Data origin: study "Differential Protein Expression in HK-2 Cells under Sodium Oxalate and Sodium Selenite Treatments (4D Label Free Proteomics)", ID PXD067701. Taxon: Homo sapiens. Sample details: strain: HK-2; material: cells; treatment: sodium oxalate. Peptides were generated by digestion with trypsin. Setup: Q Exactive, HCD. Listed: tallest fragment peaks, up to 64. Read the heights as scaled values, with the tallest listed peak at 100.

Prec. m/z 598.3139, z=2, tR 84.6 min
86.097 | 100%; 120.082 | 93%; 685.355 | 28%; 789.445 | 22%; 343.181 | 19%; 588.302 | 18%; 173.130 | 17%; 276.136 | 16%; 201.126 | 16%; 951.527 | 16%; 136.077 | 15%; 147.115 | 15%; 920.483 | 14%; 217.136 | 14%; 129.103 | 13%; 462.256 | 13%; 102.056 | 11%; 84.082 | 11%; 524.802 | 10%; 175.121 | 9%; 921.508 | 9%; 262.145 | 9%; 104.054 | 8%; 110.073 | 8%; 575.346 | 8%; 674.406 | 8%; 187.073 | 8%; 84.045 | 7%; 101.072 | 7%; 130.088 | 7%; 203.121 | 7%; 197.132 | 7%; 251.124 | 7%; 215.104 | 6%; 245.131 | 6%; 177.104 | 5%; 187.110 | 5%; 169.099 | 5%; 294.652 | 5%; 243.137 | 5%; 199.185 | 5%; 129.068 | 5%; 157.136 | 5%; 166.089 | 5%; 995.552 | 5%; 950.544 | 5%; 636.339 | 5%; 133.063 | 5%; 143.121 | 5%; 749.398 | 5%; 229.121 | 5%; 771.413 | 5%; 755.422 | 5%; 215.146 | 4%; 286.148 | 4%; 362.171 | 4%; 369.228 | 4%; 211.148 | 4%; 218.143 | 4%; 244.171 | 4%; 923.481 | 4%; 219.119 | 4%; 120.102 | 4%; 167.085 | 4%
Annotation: 147.12 y1, 262.15 y2, 462.26 y4, 575.35 y5, 674.41 y6, 789.45 y7, 920.48 y8, 129.07 b2, 276.14 b3, 129.10 y1-H2O, 130.09 y1-NH3, 771.41 y7-H2O, 101.07 a2, 173.13 int. IS-CO, 187.11 int. DV-CO, 201.13 int. IS, 215.10 int. DV, 229.12 int. ID, 84.08 immonium K-NH3, 86.10 immonium L/I, 104.05 immonium M, 120.08 immonium F
Likeliest peptide: AGFMDVISIDK (0.99)
Modifications: none
Calculated mass: 1194.5955 Da
Precursor error: +14.9 ppm
Matched intensity: 56%
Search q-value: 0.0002
Taxon: Homo sapiens
Residues whose order the peaks leave open: A1-G2, S8-I9